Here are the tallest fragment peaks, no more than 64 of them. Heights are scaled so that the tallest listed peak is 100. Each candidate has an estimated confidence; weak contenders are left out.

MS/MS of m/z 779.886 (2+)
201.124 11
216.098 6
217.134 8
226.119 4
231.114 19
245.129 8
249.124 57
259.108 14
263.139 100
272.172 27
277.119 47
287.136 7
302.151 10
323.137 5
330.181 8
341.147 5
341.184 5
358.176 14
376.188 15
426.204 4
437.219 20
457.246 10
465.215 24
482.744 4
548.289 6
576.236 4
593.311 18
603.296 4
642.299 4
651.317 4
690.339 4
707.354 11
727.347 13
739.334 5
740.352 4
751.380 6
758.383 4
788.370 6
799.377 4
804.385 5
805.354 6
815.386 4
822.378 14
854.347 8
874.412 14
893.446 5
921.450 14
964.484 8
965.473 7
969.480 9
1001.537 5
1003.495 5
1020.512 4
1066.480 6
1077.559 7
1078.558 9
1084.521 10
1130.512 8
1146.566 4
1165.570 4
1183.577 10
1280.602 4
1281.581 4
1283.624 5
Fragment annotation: 263.14 [y2]; 426.20 [y3]; 727.35 [y6]; 969.48 [y8]; 1084.52 [y9]; 1183.58 [y10]; 277.12 [b2]; 376.19 [b3]; 245.13 [y2-H2O]; 465.22 [y4-H2O]; 1165.57 [y10-H2O]; 259.11 [b2-H2O]; 358.18 [b3-H2O]; 457.25 [b4-H2O]; 249.12 [a2]; 302.15 [int(PFG)]
ID: EFVVDNKPFGYPF (0.99)
Mods: none; Chemical formula: C77H103N15O20; Calculated mass: 1557.7504 Da; Backbone bonds with an ion: 7 of 12; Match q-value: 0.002; Taxon: Galleria mellonella; Observed mass: 1557.757 Da; Specificity: one end was not made by the enzyme

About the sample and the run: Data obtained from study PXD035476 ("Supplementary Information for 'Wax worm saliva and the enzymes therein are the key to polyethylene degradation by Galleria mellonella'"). The sample under study is from Galleria mellonella. Sample details: material: saliva; time: larva; medium: beeswax. Enzyme: trypsin. Run on Q Exactive HF.